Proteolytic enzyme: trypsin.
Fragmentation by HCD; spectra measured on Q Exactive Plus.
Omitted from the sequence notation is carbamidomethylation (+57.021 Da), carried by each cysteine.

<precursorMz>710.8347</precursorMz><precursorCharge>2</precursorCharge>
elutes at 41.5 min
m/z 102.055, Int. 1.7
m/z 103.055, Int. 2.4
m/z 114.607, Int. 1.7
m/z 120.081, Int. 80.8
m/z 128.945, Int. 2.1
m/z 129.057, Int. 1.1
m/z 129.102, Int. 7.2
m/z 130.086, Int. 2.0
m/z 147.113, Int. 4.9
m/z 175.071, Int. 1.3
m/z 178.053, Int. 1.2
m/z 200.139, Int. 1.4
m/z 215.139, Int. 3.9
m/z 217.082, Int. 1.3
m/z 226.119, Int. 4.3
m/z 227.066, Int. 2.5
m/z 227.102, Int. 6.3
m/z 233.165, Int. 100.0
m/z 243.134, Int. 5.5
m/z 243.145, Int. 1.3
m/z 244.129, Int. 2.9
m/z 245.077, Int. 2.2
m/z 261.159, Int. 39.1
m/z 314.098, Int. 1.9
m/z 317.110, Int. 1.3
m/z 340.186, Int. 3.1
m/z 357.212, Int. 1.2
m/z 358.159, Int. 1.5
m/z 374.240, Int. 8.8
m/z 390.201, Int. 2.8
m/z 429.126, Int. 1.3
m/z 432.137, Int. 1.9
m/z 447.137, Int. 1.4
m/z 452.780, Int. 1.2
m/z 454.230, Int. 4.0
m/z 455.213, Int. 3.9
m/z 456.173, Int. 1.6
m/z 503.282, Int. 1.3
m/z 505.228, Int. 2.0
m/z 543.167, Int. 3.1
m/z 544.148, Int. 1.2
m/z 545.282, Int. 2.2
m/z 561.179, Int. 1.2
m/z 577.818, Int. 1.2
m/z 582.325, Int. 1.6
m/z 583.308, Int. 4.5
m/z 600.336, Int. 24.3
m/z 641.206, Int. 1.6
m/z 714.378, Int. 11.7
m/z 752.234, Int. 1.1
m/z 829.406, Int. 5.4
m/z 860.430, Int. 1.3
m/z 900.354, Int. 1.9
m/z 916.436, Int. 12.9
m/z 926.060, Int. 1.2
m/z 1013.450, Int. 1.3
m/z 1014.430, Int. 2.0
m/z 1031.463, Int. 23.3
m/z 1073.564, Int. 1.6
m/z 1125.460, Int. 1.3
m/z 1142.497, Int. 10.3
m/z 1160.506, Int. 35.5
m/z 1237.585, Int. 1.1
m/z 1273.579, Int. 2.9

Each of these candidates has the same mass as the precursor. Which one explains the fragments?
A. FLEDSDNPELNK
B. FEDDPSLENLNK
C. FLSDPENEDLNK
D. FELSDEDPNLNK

FLEDSDNPELNK, option A. Matched b and y ions: 13 for A, 5 for B, 5 for C and 8 for D.

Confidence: 99%
Ions assigned: 233.165 [a2], 120.081 [immonium F], 261.159 [b2], 1160.506 [b10], 600.336 [y5], 1031.463 [y9], 916.436 [y8], 714.378 [y6], 1142.497 [b10-H2O], 374.240 [y3], 129.102 [y1-H2O], 227.102 [internal-PE], 243.134 [internal-LE], 829.406 [y7], 147.113 [y1], 583.308 [y5-NH3], 454.230 [internal-NPEL], 215.139 [internal-LE-CO], 340.186 [internal-PEL], 1273.579 [y11], 244.129 [y2-NH3], 390.201 [b3], 227.066 [internal-ED-H2O], 245.077 [internal-ED], 1014.430 [y9-NH3], 505.228 [b4], 130.086 [y1-NH3], 432.137 [internal-DSDN], 102.055 [immonium E], 582.325 [y5-H2O], 456.173 [internal-DNPE], 358.159 [internal-LED], 447.137 [internal-EDSD], 1013.450 [y9-H2O], 243.145 [y2-H2O], 317.110 [internal-SDN], 217.082 [internal-ED-CO], 503.282 [y4], 357.212 [y3-NH3]